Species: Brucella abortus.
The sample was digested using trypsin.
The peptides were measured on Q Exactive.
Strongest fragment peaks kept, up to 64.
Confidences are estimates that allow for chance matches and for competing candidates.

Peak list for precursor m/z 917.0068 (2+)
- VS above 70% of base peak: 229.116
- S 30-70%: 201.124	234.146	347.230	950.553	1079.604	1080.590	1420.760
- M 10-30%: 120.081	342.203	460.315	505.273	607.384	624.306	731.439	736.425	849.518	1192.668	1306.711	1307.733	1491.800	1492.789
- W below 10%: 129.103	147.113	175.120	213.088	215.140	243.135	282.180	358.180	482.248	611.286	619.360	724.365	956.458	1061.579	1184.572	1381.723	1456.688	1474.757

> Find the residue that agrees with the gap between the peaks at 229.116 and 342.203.
The spacing comes out at 113.087. That corresponds to leucine or isoleucine (L/I), residue mass 113.084.

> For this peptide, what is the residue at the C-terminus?
Lysine, symbol K.

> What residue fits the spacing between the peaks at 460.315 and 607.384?
Delta = 147.069; match: phenylalanine (F) (residue mass 147.068).

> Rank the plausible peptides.
VELANNIETLEFIISK
P(correct): 0.99
Next best: none close

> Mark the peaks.
147.113 -> y1 +K, 234.146 -> y2 +S, 347.230 -> y3 +I, 460.315 -> y4 +I, 607.384 -> y5 +F, 736.425 -> y6 +E, 849.518 -> y7 +L, 950.553 -> y8 +T, 1079.604 -> y9 +E, 1192.668 -> y10 +I, 1306.711 -> y11 +N, 1420.760 -> y12 +N, 1491.800 -> y13 +A, 229.116 -> b2 +VE, 342.203 -> b3 +L, 129.103 -> y1-H2O, 1061.579 -> y9-H2O, 1474.757 -> y13-NH3, 624.306 -> b6-NH3, 201.124 -> a2, 215.140 -> internal TL, 243.135 -> internal EL, 120.081 -> imm(F)

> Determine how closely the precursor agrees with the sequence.
Calc. m/z 917.0038, error +3.2 ppm.

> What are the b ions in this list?
b2 and b3.

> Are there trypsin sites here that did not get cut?
Missed sites: 0.

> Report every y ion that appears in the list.
y1, y2, y3, y4, y5, y6, y7, y8, y9, y10, y11, y12 and y13.